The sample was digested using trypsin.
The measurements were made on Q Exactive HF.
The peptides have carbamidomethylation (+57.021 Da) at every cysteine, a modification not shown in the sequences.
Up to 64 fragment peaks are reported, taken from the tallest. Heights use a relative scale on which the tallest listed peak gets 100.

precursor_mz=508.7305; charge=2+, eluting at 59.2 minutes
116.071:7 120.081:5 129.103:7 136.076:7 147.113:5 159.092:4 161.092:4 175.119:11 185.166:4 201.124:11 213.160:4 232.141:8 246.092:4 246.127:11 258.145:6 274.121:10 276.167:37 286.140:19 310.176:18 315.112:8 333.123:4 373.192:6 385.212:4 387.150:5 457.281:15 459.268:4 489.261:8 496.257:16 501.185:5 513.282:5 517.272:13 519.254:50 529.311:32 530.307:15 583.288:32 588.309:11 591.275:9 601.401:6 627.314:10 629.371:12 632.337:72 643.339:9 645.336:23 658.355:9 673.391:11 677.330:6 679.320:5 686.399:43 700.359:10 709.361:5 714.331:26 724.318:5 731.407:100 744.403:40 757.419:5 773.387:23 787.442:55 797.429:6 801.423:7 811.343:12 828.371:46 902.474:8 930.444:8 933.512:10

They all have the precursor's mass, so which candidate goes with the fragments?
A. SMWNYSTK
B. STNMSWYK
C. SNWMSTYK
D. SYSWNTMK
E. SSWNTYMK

Choose B, STNMSWYK.

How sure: 0.99
Assigned peaks:
m/z 147.113: y1
m/z 310.176: y2
m/z 496.257: y3
m/z 583.288: y4
m/z 714.331: y5
m/z 828.371: y6
m/z 129.103: y1-H2O
m/z 811.343: y6-NH3
m/z 161.092: a2
m/z 136.076: imm(Y)
m/z 159.092: imm(W)
Likely co-fragmented peptide: CLVQGLDGR (2+, m/z 509.27): y1 175.119, y2 232.141, b2 274.121, b3 373.192, y5 517.272, y6 645.336, y7 744.403